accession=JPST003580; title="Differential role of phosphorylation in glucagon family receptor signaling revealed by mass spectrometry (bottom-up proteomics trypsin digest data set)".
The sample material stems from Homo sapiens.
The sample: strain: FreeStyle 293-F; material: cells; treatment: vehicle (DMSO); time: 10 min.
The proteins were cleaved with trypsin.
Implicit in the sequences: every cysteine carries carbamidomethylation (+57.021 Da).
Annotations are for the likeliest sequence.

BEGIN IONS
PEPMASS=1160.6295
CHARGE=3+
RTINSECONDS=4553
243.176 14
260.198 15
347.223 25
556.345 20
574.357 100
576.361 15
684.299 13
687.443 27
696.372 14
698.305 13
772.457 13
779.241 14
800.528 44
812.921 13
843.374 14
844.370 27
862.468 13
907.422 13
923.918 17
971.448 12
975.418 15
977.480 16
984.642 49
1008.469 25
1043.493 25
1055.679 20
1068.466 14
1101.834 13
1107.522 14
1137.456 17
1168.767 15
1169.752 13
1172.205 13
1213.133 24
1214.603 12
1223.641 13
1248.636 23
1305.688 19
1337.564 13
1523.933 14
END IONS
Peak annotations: [(260.198, "y2 +KL"), (347.223, "y3 +S"), (574.357, "y6 +GGL"), (687.443, "y7 +L"), (800.528, "y8 +I"), (984.642, "y10 +LA"), (1055.679, "y11 +A"), (1168.767, "y12 +L"), (1172.205, "y24^2+"), (843.374, "b7"), (1137.456, "b9 +MY"), (1337.564, "b11 +TV"), (556.345, "y6-H2O")]
Interpretation: MYSSFQVMYTVGYSLSLGALLLALAILGGLSKL
Match probability: 90%
Bond coverage: 11 of 32; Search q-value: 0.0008; Organism: Homo sapiens; Measured neutral mass: 3478.867 Da